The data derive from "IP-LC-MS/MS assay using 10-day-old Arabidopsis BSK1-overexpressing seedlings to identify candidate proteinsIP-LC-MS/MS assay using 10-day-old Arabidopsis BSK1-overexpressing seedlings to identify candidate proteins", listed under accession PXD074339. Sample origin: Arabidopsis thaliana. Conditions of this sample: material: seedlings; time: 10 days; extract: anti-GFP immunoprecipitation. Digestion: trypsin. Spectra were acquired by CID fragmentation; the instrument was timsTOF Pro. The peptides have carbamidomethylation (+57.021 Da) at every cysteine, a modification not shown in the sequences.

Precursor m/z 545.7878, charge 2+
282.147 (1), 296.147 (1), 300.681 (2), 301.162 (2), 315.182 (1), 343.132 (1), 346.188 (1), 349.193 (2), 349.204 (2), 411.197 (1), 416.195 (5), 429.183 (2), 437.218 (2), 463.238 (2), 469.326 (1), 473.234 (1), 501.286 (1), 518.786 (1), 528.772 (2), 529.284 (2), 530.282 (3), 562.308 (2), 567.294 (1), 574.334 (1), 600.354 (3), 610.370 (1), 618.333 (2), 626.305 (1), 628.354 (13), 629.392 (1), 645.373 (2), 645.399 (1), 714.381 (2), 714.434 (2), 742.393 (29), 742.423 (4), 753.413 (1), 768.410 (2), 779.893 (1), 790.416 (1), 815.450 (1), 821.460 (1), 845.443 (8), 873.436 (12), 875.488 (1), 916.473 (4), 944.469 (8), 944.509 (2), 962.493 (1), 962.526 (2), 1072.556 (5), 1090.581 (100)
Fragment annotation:
y3: 349.193
y4: 463.238
y5: 562.308
y7: 790.416
b3: 301.162
b4: 416.195
b5: 529.284
b6: 628.354
b7: 742.393
b8: 873.436
b8++: 437.218
b9: 944.469
a5: 501.286
a6: 600.354
a8: 845.443
a9: 916.473
parent: 1090.581
Putative peptide: SGRDLVNMAK
Conf.: 99%
Formula: C44H79N15O15S | Calculated monoisotopic mass: 1089.5601 Da | Precursor error: +0.9 ppm | Bonds covered: 7 of 9 | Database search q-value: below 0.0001